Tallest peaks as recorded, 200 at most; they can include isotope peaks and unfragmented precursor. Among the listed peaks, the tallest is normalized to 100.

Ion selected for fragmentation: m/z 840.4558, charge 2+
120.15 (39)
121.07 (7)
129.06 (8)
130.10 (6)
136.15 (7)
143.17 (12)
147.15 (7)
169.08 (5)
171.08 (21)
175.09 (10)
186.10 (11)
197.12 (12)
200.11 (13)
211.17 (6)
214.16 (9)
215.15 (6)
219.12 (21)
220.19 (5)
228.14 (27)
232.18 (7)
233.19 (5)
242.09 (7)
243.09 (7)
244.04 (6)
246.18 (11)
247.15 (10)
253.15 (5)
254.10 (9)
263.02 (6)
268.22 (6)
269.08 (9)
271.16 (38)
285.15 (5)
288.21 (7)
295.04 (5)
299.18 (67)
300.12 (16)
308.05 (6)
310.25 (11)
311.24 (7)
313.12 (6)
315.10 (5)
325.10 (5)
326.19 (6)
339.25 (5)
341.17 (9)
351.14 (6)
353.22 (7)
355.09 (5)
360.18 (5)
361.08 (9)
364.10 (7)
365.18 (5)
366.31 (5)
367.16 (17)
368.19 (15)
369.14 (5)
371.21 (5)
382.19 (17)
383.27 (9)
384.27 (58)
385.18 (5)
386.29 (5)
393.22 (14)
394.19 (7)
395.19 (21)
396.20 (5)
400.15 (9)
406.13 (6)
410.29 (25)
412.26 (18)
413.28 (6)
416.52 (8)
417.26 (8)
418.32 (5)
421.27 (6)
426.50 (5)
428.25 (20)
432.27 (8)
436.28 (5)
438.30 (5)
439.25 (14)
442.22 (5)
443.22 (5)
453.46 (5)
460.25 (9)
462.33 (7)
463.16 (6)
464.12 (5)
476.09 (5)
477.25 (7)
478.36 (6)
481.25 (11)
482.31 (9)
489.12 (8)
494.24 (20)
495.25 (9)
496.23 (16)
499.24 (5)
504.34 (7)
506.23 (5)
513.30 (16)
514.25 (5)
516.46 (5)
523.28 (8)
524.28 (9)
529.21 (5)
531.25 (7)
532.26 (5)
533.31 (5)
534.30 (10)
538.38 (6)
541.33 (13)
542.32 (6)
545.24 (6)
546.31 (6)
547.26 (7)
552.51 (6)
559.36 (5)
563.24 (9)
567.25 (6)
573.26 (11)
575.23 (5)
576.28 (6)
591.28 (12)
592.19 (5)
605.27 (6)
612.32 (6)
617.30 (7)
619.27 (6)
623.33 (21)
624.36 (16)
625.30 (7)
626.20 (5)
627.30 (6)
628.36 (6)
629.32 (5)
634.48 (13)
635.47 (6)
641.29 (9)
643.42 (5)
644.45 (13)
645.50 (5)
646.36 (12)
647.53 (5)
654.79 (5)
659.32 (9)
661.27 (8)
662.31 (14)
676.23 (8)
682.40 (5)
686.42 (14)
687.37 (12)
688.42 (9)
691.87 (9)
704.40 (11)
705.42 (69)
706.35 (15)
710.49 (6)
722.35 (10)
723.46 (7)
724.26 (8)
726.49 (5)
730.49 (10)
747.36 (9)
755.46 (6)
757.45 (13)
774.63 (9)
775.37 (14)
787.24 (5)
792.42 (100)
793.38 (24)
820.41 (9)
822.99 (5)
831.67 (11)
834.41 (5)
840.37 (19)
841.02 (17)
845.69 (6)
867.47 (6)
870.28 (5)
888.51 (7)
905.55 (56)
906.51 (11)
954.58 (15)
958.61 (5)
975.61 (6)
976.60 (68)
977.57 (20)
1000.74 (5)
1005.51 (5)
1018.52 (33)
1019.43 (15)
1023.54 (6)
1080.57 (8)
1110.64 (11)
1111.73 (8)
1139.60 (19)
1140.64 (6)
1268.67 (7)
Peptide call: LGAGLEYAISPNTFVK
Confidence: 0.99
Lower-ranked matches: none in contention
PTMs: none
Elemental formula: C78H122N18O23
Theoretical neutral mass: 1678.8930 Da
Error: +2.4 ppm
Matched intensity: 41%
Cleavages seen: 13 of 15
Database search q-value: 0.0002
Precursor neutral mass: 1678.897 Da
Order not fixed by the main ion series: L1-G2, P11-N12
Ions assigned: Imm-F (120.15), y1-H2O (129.06), Imm-Y (136.15), a2 (143.17), y1 (147.15), b2 (171.08), a3 (214.16), y2-H2O (228.14), b3 (242.09), y2 (246.18), a4 (271.16), b4 (299.18), a5 (384.27), y3 (393.22), b5 (412.26), b5 M+1 (413.28), y4-NH3 (477.25), y4 (494.24), y4 M+1 (495.25), a6 (513.30), b6-H2O (523.28), b6 (541.33), b6 M+1 (542.32), y5-NH3 (591.28), y5-NH3 M+1 (592.19), b7-H2O (686.42), b7 (704.40), y6 (705.42), y6 M+1 (706.35), b8-H2O (757.45), b8 (775.37), y7 (792.42), y7 M+1 (793.38), p-H2O++ (831.67), y8 (905.55), y8 M+1 (906.51), b10 (975.61), y9 (976.60), y9 M+1 (977.57), y10 (1139.60), y10 M+1 (1140.64), y11 (1268.67)

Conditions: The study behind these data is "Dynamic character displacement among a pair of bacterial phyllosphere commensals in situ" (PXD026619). Species in the dataset: Rhizobium sp. Leaf68 and Sphingomonas sp. Leaf257. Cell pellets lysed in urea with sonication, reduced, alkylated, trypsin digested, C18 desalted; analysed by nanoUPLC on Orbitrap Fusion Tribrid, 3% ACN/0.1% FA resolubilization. The peptides result from digestion with trypsin. MS2 spectra: HCD, acquired on Orbitrap Fusion. Fragment m/z values are accurate only to about 0.5.